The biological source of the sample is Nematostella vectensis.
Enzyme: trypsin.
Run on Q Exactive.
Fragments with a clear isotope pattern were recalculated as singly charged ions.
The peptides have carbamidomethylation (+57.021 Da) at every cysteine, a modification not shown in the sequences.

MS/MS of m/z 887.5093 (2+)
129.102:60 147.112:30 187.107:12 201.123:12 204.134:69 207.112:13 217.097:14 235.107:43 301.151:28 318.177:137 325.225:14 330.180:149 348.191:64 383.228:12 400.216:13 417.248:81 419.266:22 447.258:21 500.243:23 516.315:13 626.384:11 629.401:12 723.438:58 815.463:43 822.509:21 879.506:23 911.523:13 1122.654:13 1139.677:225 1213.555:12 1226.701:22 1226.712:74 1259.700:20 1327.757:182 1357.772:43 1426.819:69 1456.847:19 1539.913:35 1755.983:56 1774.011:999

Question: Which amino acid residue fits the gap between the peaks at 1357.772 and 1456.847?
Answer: That is a gap of 99.075, so it matches valine (V) (residue mass 99.068).

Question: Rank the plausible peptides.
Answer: {"FSIVTSPVKGELVVNGK": "99%"}

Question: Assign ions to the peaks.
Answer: 1774.011 (precursor) | 1139.677 (y11) | 1327.757 (y13) | 330.180 (b3-H2O) | 318.177 (y3) | 417.248 (y4) | 1226.712 (y12) | 204.134 (y2) | 1426.819 (y14) | 348.191 (b3) | 129.102 (y1-H2O) | 815.463 (y8) | 1357.772 (b13) | 235.107 (b2) | 1539.913 (y15) | 147.112 (y1) | 301.151 (y3-NH3) | 419.266 (a4) | 447.258 (b4) | 1456.847 (b14) | 325.225 (int PVK) | 217.097 (b2-H2O) | 400.216 (y4-NH3) | 207.112 (a2) | 516.315 (y5) | 1122.654 (y11-NH3) | 201.123 (int SI) | 629.401 (y6) | 187.107 (y2-NH3)